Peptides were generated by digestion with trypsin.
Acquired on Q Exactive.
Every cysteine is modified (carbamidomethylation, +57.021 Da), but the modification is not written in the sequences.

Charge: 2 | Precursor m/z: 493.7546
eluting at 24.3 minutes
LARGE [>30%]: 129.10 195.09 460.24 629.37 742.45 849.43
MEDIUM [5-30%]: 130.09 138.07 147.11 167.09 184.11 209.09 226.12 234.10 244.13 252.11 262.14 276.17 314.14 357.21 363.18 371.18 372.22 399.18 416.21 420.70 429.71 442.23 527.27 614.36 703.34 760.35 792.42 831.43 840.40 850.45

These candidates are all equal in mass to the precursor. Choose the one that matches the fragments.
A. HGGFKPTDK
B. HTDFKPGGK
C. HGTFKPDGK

Answer: A (HGGFKPTDK).

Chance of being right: 0.99
Interpreted peaks:
y1-H2O	129.10
y1-NH3	130.09
y1	147.11
a2	167.09
b2	195.09
b3-H2O	234.10
y2-H2O	244.13
b3	252.11
y2	262.14
int. FK	276.17
int. PTD	314.14
y3	363.18
a4	371.18
b4	399.18
b8(2+)	420.70
y4-H2O	442.23
y4	460.24
b5	527.27
y7	792.42
y8-H2O	831.43
b8	840.40
y8	849.43
Likely co-fragmented peptide: DKITRPGAK [z=2] - b3 357.21, y4 372.22, b5 614.36, y7 742.45